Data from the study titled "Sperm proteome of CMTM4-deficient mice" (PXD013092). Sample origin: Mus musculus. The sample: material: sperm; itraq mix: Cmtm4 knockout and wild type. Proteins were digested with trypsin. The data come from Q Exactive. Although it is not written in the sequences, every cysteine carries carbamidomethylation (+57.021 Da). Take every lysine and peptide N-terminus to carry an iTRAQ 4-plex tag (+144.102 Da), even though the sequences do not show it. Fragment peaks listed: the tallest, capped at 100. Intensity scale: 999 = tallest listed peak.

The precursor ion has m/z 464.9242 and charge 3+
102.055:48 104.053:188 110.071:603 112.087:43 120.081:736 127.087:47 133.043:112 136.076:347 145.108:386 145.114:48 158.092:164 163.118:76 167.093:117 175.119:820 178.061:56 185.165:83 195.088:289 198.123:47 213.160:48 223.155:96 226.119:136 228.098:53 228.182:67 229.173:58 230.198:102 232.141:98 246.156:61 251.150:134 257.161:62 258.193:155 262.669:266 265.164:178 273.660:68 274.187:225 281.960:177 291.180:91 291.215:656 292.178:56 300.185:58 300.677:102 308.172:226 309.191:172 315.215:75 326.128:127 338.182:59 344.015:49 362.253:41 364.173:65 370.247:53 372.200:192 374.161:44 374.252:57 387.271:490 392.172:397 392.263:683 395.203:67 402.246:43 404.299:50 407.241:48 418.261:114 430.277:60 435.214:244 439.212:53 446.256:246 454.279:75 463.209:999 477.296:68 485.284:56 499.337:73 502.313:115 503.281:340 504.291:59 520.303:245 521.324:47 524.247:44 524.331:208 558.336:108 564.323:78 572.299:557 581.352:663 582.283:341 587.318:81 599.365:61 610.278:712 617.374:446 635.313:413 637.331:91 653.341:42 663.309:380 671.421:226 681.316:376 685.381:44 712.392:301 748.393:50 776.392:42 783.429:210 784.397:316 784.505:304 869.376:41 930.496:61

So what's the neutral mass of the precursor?
1391.751 Da, the result of (m/z minus 1.00728) times 3.

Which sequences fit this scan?
- IGMGCLPQTK 99%

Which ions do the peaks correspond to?
104.053 is immonium M, 133.043 is immonium C(cam), 145.108 is intact tag, 230.198 is a1+, 258.193 is b1+, 274.187 is y1-NH3+, 291.215 is y1+, 300.185 is y4-H2O++, 300.677 is y4-NH3++, 309.191 is y4++, 315.215 is b2+, 374.252 is y2-H2O+, 392.263 is y2+, 418.261 is a3+, 446.256 is b3+, 502.313 is y3-H2O+, 503.281 is b4+, 599.365 is y4-H2O+, 617.374 is y4+, 635.313 is a5+, 663.309 is b5+, 748.393 is a6+, 776.392 is b6+

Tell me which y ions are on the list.
y1, y2 and y4.